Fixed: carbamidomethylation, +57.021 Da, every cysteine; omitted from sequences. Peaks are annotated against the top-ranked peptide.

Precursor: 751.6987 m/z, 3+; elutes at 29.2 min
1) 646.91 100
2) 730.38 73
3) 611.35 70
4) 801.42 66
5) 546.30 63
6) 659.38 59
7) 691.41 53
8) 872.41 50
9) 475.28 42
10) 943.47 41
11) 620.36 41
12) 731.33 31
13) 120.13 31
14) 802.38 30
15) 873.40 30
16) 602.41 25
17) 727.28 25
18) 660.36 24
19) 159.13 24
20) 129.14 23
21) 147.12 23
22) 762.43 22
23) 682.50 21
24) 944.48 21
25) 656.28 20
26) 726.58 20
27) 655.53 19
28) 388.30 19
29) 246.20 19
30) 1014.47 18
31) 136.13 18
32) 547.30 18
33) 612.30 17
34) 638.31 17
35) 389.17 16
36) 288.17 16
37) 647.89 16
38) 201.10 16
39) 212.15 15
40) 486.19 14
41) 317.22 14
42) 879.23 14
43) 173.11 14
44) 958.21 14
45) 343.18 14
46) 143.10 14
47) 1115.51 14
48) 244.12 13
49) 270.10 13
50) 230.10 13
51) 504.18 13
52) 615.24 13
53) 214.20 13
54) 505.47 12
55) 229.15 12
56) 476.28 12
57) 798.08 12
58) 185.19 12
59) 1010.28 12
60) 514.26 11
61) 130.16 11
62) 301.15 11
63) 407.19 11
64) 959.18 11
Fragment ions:
120.13	F immonium
147.12	y1
159.13	a2 or y3 2+
229.15	y2-NH3
246.20	y2
270.10	b3-H2O
288.17	b3
317.22	y3
388.30	y4
407.19	a4
475.28	y5
476.28	y5 13C
504.18	b5-H2O
546.30	y6
547.30	y6 13C
611.35	b11-H2O 2+
620.36	b11 2+
646.91	b12-H2O 2+
659.38	y7
660.36	y7 13C
691.41	b13 2+
727.28	b14 2+
730.38	y8
731.33	y8 13C
762.43	b15 2+
798.08	b16 2+
801.42	y9
802.38	y9 13C
872.41	y10
873.40	y10 13C
879.23	b8
943.47	y11
944.48	y11 13C
1010.28	b9
1014.47	y12
1115.51	y13
Best hit: EGTFSENNMQTAAAAALASAAVK [very strong]
Mods: none | Formula: C94H153N27O35S | Matched intensity: 72% | Protein: Brahma associated protein 155 kDa (mor, Q9VF03) | Location: 938-960 | Organism: Drosophila melanogaster | Observed mass: 2252.074 Da

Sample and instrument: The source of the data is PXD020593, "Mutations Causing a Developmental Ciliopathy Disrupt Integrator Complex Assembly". Species listed for the study: Drosophila melanogaster and Homo sapiens. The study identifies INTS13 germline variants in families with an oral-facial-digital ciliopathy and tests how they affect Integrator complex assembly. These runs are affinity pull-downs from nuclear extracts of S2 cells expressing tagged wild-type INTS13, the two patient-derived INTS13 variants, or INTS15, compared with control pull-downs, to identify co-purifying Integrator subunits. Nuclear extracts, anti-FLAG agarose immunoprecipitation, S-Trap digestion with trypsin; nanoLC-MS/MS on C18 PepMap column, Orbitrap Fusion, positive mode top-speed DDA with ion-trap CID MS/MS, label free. The sample: strain: S2. Proteolytic enzyme: trypsin. Spectrometer: Orbitrap Fusion. MS2 resolution: low (0.5 m/z tolerance).